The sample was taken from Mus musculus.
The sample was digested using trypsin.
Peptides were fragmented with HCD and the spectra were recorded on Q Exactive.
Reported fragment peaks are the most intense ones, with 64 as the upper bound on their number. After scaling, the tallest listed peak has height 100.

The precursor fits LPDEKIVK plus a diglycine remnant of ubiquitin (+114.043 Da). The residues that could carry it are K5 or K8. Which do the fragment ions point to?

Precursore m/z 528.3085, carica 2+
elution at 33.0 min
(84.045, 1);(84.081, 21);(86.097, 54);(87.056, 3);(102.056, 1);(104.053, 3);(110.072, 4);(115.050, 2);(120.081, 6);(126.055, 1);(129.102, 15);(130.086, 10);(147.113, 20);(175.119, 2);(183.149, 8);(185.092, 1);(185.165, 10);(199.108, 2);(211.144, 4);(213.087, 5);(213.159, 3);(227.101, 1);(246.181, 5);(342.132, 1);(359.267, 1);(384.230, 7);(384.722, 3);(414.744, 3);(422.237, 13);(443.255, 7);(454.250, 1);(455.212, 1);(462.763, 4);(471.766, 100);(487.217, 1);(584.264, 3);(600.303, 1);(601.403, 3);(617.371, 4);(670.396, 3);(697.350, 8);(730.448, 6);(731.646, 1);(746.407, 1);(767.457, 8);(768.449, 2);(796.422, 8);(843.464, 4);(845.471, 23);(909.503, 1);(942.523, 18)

Modification at K5 explains y1+ at 147.113, y2+ at 246.181 and b5+ at 697.350; modification at K8 does not. K5 is the site: LPDEK(+114.04)IVK.

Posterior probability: 0.99
Labelled peaks: 147.11 [y1+], 246.18 [y2+], 359.27 [y3+], 601.40 [y4+], 730.45 [y5+], 845.47 [y6+], 942.52 [y7+], 471.77 [y7++], 211.14 [b2+], 455.21 [b4+], 697.35 [b5+], 909.50 [b7+], 129.10 [y1-H2O+], 130.09 [y1-NH3+], 462.76 [y7-H2O++], 183.15 [a2+], 185.09 [PD-CO internal], 185.17 [IV-CO internal], 213.09 [PD internal], 213.16 [IV internal], 342.13 [PDE internal], 487.22 [DEK(+114.04) internal], 584.26 [PDEK(+114.04) internal], 796.42 [PDEK(+114.04)IV internal], 84.05 [immonium E-H2O], 84.08 [immonium K-NH3], 86.10 [immonium L/I], 102.06 [immonium E]